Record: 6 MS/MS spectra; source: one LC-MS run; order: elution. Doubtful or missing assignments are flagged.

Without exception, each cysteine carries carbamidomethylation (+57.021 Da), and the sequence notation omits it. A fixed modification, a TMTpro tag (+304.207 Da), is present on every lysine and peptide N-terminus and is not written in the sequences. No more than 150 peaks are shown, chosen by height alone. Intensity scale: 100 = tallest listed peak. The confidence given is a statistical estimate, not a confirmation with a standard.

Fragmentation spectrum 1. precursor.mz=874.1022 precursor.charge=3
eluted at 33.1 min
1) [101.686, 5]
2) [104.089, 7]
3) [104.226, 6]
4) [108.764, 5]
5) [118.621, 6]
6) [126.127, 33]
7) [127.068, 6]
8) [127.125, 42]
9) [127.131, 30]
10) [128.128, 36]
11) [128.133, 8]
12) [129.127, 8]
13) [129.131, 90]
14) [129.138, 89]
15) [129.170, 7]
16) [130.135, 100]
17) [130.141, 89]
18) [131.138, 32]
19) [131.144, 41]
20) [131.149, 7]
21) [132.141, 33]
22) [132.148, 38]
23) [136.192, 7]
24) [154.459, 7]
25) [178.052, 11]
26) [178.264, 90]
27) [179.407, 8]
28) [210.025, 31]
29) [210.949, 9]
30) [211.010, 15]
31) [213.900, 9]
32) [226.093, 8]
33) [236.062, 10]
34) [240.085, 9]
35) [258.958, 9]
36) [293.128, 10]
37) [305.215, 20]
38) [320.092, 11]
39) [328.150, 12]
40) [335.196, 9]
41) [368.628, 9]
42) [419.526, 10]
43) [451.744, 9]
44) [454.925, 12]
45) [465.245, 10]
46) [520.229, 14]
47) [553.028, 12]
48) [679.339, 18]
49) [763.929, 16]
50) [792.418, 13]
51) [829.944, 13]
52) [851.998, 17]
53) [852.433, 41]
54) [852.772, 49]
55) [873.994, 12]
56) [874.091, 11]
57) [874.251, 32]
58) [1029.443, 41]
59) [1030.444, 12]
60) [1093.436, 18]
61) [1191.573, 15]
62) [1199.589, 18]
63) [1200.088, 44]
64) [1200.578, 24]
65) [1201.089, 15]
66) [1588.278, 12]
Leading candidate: CVDLQSSKPAEM(+15.99)EACNR with an M+1 precursor
Certainty: more likely than not
Close rivals: CVDLQSSKP(+15.99)AEMEACNR with an M+1 precursor - less likely
The doubt is over which residue is modified.
Ion assignments for the first candidate:
reporter ion: 126.13
reporter ion: 127.13
reporter ion: 127.13
reporter ion: 128.13
reporter ion: 128.13
reporter ion: 129.13
reporter ion: 129.13
reporter ion: 129.14
reporter ion: 130.14
reporter ion: 130.14
reporter ion: 131.14
reporter ion: 131.14
reporter ion: 131.15
reporter ion: 132.14
reporter ion: 132.15
intact tag: 305.22
b1: 465.25
y4: 520.23
b3: 679.34
b8(2+): 763.93
b4: 792.42
precursor-CH4SO(3+): 852.43
precursor-CH4SO(3+) iso1: 852.77
y9-CH4SO: 1029.44
y9-CH4SO iso1: 1030.44
y9: 1093.44

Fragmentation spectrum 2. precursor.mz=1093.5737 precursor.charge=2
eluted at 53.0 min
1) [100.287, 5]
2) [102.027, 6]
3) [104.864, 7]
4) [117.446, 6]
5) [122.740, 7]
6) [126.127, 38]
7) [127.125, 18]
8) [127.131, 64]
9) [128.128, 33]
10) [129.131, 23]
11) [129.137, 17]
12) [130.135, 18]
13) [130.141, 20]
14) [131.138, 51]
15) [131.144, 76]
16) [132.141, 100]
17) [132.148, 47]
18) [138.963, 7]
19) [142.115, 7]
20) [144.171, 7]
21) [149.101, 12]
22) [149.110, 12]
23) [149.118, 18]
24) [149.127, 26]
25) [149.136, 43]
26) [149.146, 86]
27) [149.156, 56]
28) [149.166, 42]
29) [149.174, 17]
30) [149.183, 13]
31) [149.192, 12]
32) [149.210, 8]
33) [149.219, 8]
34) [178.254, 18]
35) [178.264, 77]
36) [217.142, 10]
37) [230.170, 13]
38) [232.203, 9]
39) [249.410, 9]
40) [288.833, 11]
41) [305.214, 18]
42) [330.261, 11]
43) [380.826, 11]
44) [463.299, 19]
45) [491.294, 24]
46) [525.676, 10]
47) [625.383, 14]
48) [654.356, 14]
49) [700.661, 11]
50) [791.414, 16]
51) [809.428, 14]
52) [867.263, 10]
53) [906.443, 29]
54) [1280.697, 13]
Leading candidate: WYHN(+0.98)GVELQESSK
Certainty: about even
Close rivals: nothing close
Ion assignments:
reporter ion: 126.13
reporter ion: 127.13
reporter ion: 127.13
reporter ion: 128.13
reporter ion: 129.13
reporter ion: 129.14
reporter ion: 130.14
reporter ion: 130.14
reporter ion: 131.14
reporter ion: 131.14
reporter ion: 132.14
reporter ion: 132.15
intact tag: 305.21
a1: 463.30
b1: 491.29
y3: 625.38
b2: 654.36
b3: 791.41
b4: 906.44
y9: 1280.70

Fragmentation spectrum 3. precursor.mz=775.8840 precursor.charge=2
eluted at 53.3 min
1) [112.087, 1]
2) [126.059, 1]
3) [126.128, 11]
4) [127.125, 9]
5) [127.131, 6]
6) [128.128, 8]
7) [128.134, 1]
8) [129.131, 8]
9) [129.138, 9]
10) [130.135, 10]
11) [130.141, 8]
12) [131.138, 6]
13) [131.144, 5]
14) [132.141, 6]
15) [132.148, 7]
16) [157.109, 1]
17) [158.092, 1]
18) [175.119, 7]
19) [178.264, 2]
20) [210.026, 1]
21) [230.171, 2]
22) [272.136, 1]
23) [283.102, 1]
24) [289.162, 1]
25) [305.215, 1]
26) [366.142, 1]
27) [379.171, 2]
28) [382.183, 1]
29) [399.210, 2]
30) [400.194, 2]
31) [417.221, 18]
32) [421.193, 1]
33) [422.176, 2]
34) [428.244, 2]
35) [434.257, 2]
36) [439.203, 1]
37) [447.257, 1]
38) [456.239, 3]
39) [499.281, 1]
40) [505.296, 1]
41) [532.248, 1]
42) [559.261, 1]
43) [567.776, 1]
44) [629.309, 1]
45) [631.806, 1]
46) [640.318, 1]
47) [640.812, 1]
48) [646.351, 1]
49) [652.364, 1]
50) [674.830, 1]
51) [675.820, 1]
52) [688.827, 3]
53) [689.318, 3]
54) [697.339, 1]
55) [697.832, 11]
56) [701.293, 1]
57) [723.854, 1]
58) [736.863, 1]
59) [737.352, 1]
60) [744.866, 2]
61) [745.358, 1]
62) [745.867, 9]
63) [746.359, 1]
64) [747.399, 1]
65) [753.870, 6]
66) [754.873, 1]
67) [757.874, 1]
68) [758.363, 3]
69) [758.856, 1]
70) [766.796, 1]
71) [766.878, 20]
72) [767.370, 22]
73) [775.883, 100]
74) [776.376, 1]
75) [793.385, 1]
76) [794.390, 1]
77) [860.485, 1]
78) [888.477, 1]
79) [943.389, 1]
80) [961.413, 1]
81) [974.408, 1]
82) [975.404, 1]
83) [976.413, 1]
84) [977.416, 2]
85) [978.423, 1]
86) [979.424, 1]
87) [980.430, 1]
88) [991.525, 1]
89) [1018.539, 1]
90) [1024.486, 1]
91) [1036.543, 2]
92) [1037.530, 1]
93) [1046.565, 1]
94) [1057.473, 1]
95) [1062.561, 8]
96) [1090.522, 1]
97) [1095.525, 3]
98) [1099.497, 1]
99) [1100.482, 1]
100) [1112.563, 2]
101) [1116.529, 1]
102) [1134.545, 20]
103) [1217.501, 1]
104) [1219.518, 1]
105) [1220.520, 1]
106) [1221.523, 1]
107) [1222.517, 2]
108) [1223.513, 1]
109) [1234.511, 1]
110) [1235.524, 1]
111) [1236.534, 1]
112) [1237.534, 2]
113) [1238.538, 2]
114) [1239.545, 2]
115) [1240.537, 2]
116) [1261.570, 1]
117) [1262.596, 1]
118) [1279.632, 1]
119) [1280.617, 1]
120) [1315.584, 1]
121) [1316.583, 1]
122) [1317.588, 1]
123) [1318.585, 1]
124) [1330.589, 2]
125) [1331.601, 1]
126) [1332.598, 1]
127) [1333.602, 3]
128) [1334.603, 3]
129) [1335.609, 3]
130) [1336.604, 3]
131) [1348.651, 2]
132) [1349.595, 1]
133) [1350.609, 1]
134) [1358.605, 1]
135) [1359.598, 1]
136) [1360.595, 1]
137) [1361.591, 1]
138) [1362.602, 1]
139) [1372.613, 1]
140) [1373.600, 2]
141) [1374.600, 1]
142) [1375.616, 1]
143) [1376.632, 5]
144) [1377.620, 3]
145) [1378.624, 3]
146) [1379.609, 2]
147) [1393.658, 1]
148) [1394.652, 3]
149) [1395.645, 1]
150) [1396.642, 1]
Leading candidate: EAFTIMDQNR and a sodium ion in place of a proton (+21.982 Da), position not fixed by the fragments
Certainty: highly likely
Close rivals: nothing close
Ion assignments:
R-NH3 immonium: 112.09
reporter ion: 126.13
reporter ion: 127.13
reporter ion: 127.13
reporter ion: 128.13
reporter ion: 128.13
reporter ion: 129.13
reporter ion: 129.14
reporter ion: 130.14
reporter ion: 130.14
reporter ion: 131.14
reporter ion: 131.14
reporter ion: 132.14
reporter ion: 132.15
y1-H2O: 157.11
y1-NH3: 158.09
y1: 175.12
y2-NH3: 272.14
y2: 289.16
intact tag: 305.22
y3-H2O: 399.21
y3-NH3: 400.19
y3: 417.22
a1: 428.24
b1: 456.24
a2: 499.28
y4: 532.25
a3: 646.35
y6-H2O: 758.36
precursor-H2O(2+): 766.88
precursor-NH3(2+): 767.37
precursor(2+): 775.88
a5: 860.49
b5: 888.48
y8: 1024.49
y9: 1095.53
b7-H2O: 1116.53
b7: 1134.55
b8: 1262.60

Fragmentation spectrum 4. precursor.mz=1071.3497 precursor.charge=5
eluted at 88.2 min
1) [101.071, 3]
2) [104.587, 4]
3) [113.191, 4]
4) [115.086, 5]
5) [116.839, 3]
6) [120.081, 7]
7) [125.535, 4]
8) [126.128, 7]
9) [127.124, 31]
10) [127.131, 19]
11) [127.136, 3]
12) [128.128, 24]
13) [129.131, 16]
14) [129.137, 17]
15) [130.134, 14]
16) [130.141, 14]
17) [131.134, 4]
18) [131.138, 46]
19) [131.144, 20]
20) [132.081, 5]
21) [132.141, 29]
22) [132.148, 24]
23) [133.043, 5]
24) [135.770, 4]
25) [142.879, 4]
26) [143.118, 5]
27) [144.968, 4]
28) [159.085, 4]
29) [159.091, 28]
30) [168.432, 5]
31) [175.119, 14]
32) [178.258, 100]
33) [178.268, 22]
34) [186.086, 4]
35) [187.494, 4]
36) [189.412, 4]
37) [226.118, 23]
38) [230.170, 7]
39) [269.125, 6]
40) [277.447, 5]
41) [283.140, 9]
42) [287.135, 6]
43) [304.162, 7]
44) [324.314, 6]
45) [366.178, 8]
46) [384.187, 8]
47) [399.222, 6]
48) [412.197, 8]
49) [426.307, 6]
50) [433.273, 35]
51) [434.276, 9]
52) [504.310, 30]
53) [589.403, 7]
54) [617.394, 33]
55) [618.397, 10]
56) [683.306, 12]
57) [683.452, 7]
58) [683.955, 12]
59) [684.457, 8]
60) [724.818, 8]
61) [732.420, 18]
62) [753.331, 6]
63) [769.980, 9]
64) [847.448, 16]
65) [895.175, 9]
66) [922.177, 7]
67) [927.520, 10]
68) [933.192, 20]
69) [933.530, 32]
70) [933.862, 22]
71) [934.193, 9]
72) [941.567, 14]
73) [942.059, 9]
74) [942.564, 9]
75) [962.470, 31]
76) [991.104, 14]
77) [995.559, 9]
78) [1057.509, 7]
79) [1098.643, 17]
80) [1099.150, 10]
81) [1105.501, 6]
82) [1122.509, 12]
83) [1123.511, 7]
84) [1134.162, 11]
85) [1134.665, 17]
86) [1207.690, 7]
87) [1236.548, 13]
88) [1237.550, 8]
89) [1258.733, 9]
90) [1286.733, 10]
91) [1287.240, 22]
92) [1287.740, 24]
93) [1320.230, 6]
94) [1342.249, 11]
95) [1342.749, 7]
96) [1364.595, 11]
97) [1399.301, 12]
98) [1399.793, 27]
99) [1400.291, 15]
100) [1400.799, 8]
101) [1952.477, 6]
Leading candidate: QAIDDDCNQTGQM(+15.99)TAGLLDWPQGTFASQVTLEGDKVKVER with an M+2 precursor
Certainty: about even
Close rivals: QAIDDDCNQTGQMTAGLLDW(+15.99)PQGTFASQVTLEGDKVKVER with an M+2 precursor - less likely; QAIDDDCNQTGQM(+15.99)TAGLLDWPQ(+0.98)GTFASQVTLEGDKVKVER with an M+1 precursor - less likely; QAIDDDCNQTGQ(+0.98)M(+15.99)TAGLLDWPQGTFASQVTLEGDKVKVER with an M+1 precursor - less likely
Ion assignments for the first candidate:
Q immonium: 101.07
F immonium: 120.08
reporter ion: 126.13
reporter ion: 127.12
reporter ion: 127.13
reporter ion: 127.14
reporter ion: 128.13
reporter ion: 129.13
reporter ion: 129.14
reporter ion: 130.13
reporter ion: 130.14
reporter ion: 131.13
reporter ion: 131.14
reporter ion: 131.14
reporter ion: 132.14
reporter ion: 132.15
C(cam) immonium: 133.04
W immonium: 159.09
y1: 175.12
GQ internal: 186.09
PQ internal: 226.12
PQG internal: 283.14
y2-NH3: 287.14
y2: 304.16
PQGT internal: 384.19
GLLD internal: 399.22
WPQ internal: 412.20
b1: 433.27
b1 iso1: 434.28
b2: 504.31
a3: 589.40
b3: 617.39
b3 iso1: 618.40
y6(2+): 683.96
y6(2+) iso1: 684.46
b4: 732.42
y8(2+): 769.98
b5: 847.45
y20(3+): 933.19
y20(3+) iso1: 933.53
y20(3+) iso2: 933.86
y20(3+) iso3: 934.19
y11(2+): 941.57
b6: 962.47
y12(2+): 991.10
y14(2+): 1098.64
y14(2+) iso1: 1099.15
b7: 1122.51
b7 iso1: 1123.51
y15(2+): 1134.16
y15(2+) iso1: 1134.67
y16(2+): 1207.69
b8: 1236.55
b8 iso1: 1237.55
y18(2+): 1286.73
y18(2+) iso1: 1287.24
y18(2+) iso2: 1287.74
y19-NH3(2+): 1342.25
y19-NH3(2+) iso1: 1342.75
b9: 1364.60
y20(2+): 1399.30
y20(2+) iso1: 1399.79
y20(2+) iso2: 1400.29
y20(2+) iso3: 1400.80

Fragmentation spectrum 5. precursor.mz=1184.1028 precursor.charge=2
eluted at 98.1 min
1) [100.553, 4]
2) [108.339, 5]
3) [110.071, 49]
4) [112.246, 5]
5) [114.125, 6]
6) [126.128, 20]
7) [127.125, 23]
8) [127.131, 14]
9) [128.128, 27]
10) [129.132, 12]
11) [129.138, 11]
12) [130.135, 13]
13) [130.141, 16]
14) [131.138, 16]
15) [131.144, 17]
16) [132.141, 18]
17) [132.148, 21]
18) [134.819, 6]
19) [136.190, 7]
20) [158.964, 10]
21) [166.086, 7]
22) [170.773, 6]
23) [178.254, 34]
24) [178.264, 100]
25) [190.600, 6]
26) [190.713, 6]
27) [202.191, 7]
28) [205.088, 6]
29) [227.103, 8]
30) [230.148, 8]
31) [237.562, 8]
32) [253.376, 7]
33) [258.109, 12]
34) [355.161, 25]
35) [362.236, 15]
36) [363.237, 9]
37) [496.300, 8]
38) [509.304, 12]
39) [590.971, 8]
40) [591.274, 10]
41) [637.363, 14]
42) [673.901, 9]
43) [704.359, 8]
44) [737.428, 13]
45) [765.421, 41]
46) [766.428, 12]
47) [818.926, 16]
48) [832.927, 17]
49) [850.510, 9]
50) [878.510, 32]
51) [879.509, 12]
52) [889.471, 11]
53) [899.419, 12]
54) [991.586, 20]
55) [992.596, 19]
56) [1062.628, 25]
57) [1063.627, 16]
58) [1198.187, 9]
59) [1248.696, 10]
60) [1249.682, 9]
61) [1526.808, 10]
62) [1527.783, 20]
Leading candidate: GFQQILAGEYDHLPEQAF
Certainty: almost certain
Close rivals: nothing close
Mods: only the fixed ones; Elemental formula: C103[13C]7H160N24[15N]2O32; Precursor error: +1.8 ppm; Matched intensity: 60%; Bond coverage: 11 of 17; Specificity: one end was not made by the enzyme
Ion assignments:
H immonium: 110.07
reporter ion: 126.13
reporter ion: 127.13
reporter ion: 127.13
reporter ion: 128.13
reporter ion: 129.13
reporter ion: 129.14
reporter ion: 130.14
reporter ion: 130.14
reporter ion: 131.14
reporter ion: 131.14
reporter ion: 132.14
reporter ion: 132.15
y1: 166.09
AGE internal: 258.11
PEQ internal: 355.16
b1: 362.24
b2: 509.30
y5: 591.27
b3: 637.36
y6: 704.36
a4: 737.43
b4: 765.42
b4 iso1: 766.43
a5: 850.51
b5: 878.51
b5 iso1: 879.51
b6: 991.59
b6 iso1: 992.60
b7: 1062.63
b7 iso1: 1063.63
b9: 1248.70

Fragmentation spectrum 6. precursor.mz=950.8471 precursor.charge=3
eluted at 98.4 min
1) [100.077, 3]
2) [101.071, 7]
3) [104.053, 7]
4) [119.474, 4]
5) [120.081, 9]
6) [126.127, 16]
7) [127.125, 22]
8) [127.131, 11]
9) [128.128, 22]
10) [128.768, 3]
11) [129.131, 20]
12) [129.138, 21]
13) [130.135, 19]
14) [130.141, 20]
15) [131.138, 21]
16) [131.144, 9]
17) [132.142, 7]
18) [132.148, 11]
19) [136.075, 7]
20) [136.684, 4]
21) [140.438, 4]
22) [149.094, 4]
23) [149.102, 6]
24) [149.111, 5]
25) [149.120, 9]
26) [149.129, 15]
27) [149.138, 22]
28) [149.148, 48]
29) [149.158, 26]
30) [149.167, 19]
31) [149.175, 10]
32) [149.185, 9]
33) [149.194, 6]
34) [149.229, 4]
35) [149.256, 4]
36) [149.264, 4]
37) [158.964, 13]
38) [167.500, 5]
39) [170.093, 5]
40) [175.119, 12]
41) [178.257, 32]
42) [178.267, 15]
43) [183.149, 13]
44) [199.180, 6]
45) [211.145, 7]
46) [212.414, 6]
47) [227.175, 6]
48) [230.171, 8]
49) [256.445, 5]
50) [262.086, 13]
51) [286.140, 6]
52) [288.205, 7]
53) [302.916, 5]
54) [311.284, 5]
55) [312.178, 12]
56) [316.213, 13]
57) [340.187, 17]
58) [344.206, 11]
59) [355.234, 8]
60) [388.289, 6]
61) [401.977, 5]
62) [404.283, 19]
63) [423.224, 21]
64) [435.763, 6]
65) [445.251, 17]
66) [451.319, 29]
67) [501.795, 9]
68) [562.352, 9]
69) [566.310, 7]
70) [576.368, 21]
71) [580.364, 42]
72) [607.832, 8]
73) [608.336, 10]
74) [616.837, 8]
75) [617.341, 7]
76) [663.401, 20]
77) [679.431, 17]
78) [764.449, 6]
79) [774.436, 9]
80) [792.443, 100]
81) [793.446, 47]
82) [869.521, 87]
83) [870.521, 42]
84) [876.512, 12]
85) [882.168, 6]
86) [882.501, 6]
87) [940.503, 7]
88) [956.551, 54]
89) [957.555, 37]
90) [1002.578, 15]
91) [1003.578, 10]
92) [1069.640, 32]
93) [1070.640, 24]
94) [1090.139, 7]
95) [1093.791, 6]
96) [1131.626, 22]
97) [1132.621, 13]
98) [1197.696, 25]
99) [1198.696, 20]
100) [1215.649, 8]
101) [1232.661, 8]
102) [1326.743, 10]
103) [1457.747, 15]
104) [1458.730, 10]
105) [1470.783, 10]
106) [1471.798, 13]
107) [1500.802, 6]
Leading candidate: VTASEPLETM(+15.99)GSEGALSPGGVASLLR with an M+1 precursor
Certainty: highly likely
Close rivals: nothing close
Mods: oxidation on M10; Elemental formula: C115[13C]7H206N30[15N]2O43S; Matched intensity: 56%; Bond coverage: 15 of 25
Ion assignments:
M immonium: 104.05
reporter ion: 126.13
reporter ion: 127.13
reporter ion: 127.13
reporter ion: 128.13
reporter ion: 129.13
reporter ion: 129.14
reporter ion: 130.14
reporter ion: 130.14
reporter ion: 131.14
reporter ion: 131.14
reporter ion: 132.14
reporter ion: 132.15
y1: 175.12
y2: 288.21
EPL internal: 340.19
b1: 404.28
b3: 576.37
b4: 663.40
a5: 764.45
b5-H2O: 774.44
b5: 792.44
b5 iso1: 793.45
y9: 869.52
y9 iso1: 870.52
y10: 956.55
y10 iso1: 957.56
b7: 1002.58
b7 iso1: 1003.58
y11: 1069.64
y11 iso1: 1070.64
b8: 1131.63
b8 iso1: 1132.62
y13: 1197.70
y13 iso1: 1198.70
b9: 1232.66
y14: 1326.74
y16: 1470.78
y16 iso1: 1471.80

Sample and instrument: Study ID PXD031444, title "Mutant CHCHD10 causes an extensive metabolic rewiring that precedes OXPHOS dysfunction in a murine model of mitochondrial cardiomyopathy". The analysed material came from Mus musculus. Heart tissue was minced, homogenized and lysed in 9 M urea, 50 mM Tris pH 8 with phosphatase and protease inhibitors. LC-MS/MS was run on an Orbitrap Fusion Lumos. Conditions of this sample: material: heart. The digesting enzyme was trypsin. Acquisition: HCD on Orbitrap Fusion Lumos.